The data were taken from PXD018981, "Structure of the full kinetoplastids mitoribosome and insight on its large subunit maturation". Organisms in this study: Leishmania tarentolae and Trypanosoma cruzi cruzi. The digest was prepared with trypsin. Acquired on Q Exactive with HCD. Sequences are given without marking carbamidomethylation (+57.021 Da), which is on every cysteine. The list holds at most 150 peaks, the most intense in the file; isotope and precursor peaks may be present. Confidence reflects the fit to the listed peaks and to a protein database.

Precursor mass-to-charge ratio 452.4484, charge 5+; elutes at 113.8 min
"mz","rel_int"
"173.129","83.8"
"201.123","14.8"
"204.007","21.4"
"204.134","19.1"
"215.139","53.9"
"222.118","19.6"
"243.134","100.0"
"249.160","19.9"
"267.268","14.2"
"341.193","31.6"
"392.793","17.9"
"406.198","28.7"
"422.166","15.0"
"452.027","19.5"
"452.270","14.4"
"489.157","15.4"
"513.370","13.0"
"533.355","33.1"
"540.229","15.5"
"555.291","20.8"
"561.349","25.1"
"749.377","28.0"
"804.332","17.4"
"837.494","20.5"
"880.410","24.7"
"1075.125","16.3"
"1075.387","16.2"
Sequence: IEYLPRPPIVSIMGHVDHGK [highly likely, 90%]
Mods: none; Monoisotopic mass: 2257.2041 Da; Share of listed intensity explained: 56%; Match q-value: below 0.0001; Taxon: Leishmania tarentolae; Order not fixed by the main ion series: I1-E2, L4-I12, M13-H15, V16-D17, G19-K20
Peak labels: y2 204.13, y3 341.19, y5 555.29, y8 880.41, b2 243.13, b3 406.20, a2 215.14, internal-SI-CO 173.13, internal-SI 201.12, internal-PRPPI 561.35